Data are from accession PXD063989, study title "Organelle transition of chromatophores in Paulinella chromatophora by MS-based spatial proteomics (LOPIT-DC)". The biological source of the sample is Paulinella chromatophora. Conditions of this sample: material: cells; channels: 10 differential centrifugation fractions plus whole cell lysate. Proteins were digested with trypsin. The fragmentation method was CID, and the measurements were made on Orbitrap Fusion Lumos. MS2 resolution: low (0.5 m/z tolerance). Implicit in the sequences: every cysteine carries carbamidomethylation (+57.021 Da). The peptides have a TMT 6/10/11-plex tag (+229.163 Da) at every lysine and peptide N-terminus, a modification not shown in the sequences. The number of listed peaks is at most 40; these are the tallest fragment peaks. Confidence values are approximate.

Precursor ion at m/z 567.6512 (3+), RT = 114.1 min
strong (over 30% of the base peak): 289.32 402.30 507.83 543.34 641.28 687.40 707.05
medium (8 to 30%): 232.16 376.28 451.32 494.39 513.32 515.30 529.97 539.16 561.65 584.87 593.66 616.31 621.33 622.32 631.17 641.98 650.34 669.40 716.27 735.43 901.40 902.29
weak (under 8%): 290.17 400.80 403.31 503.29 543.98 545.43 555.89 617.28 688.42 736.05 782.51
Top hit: EDLEGQIATLLGGR
Confidence: firm, 99%
Modifications: only the fixed ones | Intensity explained: 75% | Backbone bonds with an ion: 8 of 13 | Observed mass: 1699.932 Da | Order not shown by the fragments: E1-E4, G5-Q6, G13-R14
Peak labels:
- 232.16: y2+
- 289.32: y3+
- 400.80: y8++
- 402.30: y4+
- 403.31: y4+ isotope
- 451.32: b6++
- 507.83: b7++
- 515.30: y5+
- 543.34: b8++
- 561.65: precursor-H2O+++
- 584.87: b9-H2O++
- 593.66: b9++
- 616.31: y6+
- 617.28: y6+ isotope
- 641.28: b10-H2O++
- 650.34: b10++
- 669.40: y7-H2O+
- 687.40: y7+
- 688.42: y7+ isotope
- 707.05: b11++
- 716.27: b4+
- 735.43: b12++
- 782.51: y8-H2O+
- 901.40: b6+
- 902.29: b6+ isotope